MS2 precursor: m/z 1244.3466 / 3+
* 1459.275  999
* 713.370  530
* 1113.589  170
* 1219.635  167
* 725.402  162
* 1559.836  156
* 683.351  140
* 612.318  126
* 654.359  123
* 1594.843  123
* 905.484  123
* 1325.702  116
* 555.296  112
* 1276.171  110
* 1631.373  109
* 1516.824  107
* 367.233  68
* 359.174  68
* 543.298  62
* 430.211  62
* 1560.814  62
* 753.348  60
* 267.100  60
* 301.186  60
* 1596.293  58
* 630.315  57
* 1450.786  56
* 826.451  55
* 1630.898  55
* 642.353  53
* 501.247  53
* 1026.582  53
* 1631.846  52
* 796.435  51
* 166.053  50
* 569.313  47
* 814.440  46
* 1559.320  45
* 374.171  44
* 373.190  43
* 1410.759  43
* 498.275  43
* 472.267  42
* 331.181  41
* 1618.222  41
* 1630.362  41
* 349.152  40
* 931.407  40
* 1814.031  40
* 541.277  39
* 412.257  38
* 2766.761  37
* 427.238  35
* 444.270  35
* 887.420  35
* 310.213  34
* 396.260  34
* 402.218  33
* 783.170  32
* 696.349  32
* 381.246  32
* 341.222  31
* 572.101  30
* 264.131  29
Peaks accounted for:
ion	m/z
y27(2+)	1459.275
y20(2+)	1113.589
y22(2+)	1219.635
b8-18	683.351
y30(2+)	1594.843
y8	905.484
y24(2+)	1325.702
y23(2+)	1276.171
internal PGLV	367.233
internal AMGV	359.174
b6	543.298
y27-17(2+)	1450.786
b9-18	796.435
b9	814.440
y29(2+)	1559.320
b4	373.190
y26(2+)	1410.759
b5	472.267
y31(2+)	1630.362
y16(2+)	887.420
internal VLP	310.213
internal LPGL	381.246
Sequence: LAMGVAASLPGLVLPDILLIGQPAEDRDC[+57.0215]SGLVLTR
Assignment confidence: 90%
Chemical formula: C164H280N44O50S2; Bonds covered: 12 of 35; Protein match: Golgi-associated RAB2 interactor protein 5B (GARIN5B, Q8N5Q1); Organism: Homo sapiens; Precursor neutral mass: 3730.018 Da; Order taken from the database: L1-G4, S8-L9, G11-L12, P15-D16, G21-D28, C29-R36

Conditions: Derived from Homo sapiens. The sample: material: ejaculated spermatozoa. For digestion, trypsin was used. For these spectra the fragmentation method was HCD.